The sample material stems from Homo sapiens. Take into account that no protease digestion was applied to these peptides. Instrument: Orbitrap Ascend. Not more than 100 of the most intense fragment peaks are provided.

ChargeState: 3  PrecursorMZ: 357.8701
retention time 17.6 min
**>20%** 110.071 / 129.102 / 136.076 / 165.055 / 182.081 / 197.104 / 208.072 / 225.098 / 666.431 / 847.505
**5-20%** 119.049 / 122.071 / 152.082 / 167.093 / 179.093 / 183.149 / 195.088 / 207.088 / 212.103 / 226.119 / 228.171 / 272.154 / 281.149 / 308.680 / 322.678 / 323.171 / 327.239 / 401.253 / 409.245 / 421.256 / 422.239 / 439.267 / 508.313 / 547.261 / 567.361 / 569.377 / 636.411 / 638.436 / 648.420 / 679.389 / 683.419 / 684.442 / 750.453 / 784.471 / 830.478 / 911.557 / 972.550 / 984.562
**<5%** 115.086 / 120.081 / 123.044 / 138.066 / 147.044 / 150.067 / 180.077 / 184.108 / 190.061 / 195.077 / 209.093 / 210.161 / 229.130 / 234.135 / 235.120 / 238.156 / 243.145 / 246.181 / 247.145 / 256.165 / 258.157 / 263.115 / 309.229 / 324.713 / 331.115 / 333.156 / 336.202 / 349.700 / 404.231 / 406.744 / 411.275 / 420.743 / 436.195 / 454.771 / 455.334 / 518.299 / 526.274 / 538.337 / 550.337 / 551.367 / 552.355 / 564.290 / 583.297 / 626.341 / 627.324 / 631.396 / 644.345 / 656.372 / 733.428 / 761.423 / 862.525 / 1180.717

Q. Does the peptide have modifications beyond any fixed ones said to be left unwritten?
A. None.

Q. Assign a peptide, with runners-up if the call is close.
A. SHPNKVKVY (confident)

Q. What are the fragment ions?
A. {"110.071": "imm(H)", "136.076": "imm(Y)", "182.081": "y1", "184.108": "internal-PN-CO", "197.104": "a2", "207.088": "b2-H2O", "212.103": "internal-PN", "225.098": "b2", "228.171": "internal-KV", "235.120": "internal-HP", "243.145": "internal-NK", "281.149": "y2", "327.239": "internal-VKV", "409.245": "y3", "436.195": "b4", "439.267": "internal-PNKV", "455.334": "internal-KVKV", "508.313": "y4", "547.261": "b5-NH3", "564.290": "b5", "567.361": "internal-PNKVK", "636.411": "y5", "666.431": "internal-PNKVKV", "733.428": "y6-NH3", "750.453": "y6", "830.478": "y7-NH3", "847.505": "y7", "984.562": "y8"}

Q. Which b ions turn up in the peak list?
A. b2, b4 and b5.

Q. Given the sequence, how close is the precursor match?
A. Compared with the calculated m/z (357.8697), the error amounts to +1.1 ppm.